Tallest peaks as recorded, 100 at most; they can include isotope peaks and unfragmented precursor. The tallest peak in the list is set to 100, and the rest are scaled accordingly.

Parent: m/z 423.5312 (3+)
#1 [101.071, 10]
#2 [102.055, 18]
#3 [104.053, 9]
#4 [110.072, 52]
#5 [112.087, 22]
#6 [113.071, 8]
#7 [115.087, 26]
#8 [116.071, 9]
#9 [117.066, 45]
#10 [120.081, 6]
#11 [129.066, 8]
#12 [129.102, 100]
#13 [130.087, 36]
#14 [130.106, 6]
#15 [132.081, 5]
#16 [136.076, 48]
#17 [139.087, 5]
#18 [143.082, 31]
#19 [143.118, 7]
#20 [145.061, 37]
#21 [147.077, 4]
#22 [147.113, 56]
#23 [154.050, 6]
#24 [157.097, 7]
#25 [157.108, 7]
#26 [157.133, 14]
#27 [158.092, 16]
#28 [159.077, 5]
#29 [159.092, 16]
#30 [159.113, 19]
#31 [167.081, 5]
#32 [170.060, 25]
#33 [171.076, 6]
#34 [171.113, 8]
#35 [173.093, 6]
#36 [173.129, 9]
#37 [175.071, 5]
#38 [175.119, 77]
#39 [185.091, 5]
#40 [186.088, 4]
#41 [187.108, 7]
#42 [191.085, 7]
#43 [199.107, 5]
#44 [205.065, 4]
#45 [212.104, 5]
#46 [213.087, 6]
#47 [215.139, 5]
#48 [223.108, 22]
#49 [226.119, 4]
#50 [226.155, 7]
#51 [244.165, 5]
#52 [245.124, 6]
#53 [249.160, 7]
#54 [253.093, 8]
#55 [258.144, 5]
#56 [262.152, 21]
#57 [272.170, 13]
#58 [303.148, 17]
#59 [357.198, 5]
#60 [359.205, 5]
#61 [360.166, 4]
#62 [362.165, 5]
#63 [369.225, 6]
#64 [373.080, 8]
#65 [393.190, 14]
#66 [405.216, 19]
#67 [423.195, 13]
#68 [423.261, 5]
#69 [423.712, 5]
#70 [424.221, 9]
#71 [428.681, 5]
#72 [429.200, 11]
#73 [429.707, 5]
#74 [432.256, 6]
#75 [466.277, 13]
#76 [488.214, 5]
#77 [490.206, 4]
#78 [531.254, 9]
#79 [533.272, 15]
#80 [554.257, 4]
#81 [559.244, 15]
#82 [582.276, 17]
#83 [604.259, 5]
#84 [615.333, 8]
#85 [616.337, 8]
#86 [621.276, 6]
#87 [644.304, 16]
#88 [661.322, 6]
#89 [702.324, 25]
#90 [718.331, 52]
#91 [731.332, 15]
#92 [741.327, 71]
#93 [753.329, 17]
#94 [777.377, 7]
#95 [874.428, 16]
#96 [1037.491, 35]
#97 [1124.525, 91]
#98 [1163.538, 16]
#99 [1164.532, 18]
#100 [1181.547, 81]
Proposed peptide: SGSYRPNNMSR (very strong)
Elemental formula: C50H81N19O18S | Monoisotopic mass: 1267.5728 Da | Precursor error: -0.8 ppm | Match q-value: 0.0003 | Species: Homo sapiens | Measured neutral mass: 1267.572 Da
Explained peaks: 1124.525 [y9], 1181.547 [y10], 175.119 [y1], 718.331 [y6], 136.076 [Y immonium], 117.066 [a2], 145.061 [b2], 1037.491 [y8], 112.087 [R-NH3 immonium], 262.152 [y2], 1164.532 [y10-NH3], 582.276 [y10-H2O²⁺], 874.428 [y7], 1163.538 [y10-H2O], 158.092 [y1-NH3], 393.190 [y3], 429.200 [y7-NH3²⁺], 104.053 [M immonium], 157.108 [y1-H2O], 245.124 [y2-NH3], 621.276 [y5], 604.259 [y5-NH3], 490.206 [y4-NH3], 554.257 [y9-NH3²⁺]

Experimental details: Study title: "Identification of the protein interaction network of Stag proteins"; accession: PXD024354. Origin (species): Homo sapiens. Sample conditions: strain: HCT116 RAD21-mAID-mClover OsTIR1; material: chromatin-bound protein immunoprecipitate. The digesting enzyme was trypsin. These spectra were measured on Q Exactive. Where isotope peaks gave a fragment's charge, it was converted to its singly charged m/z.